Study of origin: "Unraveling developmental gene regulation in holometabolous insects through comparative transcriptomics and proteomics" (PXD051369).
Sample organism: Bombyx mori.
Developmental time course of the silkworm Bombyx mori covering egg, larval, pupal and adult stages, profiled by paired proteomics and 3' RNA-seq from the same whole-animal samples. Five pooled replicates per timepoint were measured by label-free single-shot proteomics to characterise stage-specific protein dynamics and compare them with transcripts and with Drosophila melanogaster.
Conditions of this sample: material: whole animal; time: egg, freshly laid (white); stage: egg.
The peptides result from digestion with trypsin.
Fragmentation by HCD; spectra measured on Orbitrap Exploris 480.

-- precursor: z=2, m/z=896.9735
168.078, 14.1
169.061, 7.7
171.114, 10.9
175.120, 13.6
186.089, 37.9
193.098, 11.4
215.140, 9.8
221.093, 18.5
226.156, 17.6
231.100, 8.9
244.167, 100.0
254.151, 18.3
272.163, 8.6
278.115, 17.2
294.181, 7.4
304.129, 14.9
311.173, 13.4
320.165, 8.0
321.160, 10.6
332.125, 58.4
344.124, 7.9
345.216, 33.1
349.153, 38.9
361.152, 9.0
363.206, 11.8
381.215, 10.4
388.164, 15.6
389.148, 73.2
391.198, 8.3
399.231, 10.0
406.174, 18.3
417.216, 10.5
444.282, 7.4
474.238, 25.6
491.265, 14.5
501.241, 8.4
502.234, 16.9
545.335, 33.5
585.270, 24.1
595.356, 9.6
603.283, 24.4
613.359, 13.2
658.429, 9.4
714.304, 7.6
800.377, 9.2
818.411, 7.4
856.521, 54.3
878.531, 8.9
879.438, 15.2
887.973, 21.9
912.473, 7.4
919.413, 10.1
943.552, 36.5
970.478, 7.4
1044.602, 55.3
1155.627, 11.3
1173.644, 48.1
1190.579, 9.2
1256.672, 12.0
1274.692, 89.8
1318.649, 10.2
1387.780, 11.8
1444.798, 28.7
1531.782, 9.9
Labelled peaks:
- y2 +PK, 244.167
- y3 +T, 345.216
- y5 +SL, 545.335
- y8 +PTI, 856.521
- y9 +S, 943.552
- y10 +T, 1044.602
- y11 +E, 1173.644
- y12 +T, 1274.692
- y13 +L, 1387.780
- y14 +G, 1444.798
- b2 +QG, 186.089
- b3 +Y, 349.153
- b4 +G, 406.174
- y2-H2O, 226.156
- y11-H2O, 1155.627
- y12-H2O, 1256.672
- b2-H2O, 168.078
- b2-NH3, 169.061
- b3-NH3, 332.125
- b4-H2O, 388.164
- b4-NH3, 389.148
- b5-NH3, 502.234
- b6-NH3, 603.283
- b9-H2O, 919.413
- b15-H2O, 1531.782
- a3, 321.160
- precursor-H2O²⁺, 887.973
- int GL, 171.114
- int GY-CO, 193.098
- int LT, 215.140
- int GY, 221.093
- int TE, 231.100
- int GLT-H2O, 254.151
- int GLT, 272.163
- int GYG, 278.115
- int GYGL, 391.198
- int PTISLT, 613.359
Call: QGYGLTETSPTISLTPK
ID confidence: very high
Also possible: n/a
Formula: C79H129N19O28 | Share of listed intensity explained: 77% | Bond coverage: 11 of 16 | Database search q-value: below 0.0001 | From protein: Luciferin 4-monooxygenase (101747041, A0A8R1WI92) | Taxon: Bombyx mori | Measured neutral mass: 1791.932 Da | Residues the ladder does not order: Q1-G2, P10-I12, S13-L14, P16-K17